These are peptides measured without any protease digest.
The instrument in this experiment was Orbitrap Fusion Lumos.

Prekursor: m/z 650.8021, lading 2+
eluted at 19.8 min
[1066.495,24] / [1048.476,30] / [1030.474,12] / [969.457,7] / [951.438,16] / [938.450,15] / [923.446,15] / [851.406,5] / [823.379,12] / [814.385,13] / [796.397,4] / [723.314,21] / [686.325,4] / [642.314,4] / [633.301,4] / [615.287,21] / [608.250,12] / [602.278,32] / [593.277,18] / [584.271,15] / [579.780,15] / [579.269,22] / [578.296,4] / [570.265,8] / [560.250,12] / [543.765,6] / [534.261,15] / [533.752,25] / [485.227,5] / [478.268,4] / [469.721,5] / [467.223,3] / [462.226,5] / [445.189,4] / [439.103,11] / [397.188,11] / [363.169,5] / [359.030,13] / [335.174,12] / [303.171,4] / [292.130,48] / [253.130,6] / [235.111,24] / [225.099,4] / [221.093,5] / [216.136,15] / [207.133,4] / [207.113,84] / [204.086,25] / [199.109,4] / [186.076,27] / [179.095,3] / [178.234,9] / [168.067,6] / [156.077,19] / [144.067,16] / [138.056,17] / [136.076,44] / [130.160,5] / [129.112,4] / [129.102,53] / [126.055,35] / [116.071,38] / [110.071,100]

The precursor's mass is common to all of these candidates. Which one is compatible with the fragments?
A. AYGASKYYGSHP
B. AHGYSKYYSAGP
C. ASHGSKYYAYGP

A, peptide AYGASKYYGSHP.

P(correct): 99%
Fragment ions: 110.071 -> H immonium, 116.071 -> y1, 136.076 -> Y immonium, 207.113 -> a2, 216.136 -> SK internal, 221.093 -> YG internal, 225.099 -> SH internal, 235.111 -> b2, 253.130 -> y2, 292.130 -> b3, 335.174 -> a4, 363.169 -> b4, 397.188 -> y4, 469.721 -> y8 2+, 533.752 -> y10 2+, 560.250 -> y5, 578.296 -> b6, 584.271 -> b11-H2O 2+, 593.277 -> b11 2+, 615.287 -> y11 2+, 723.314 -> y6, 851.406 -> y7, 938.450 -> y8, 1030.474 -> b10-H2O, 1048.476 -> b10, 1066.495 -> y10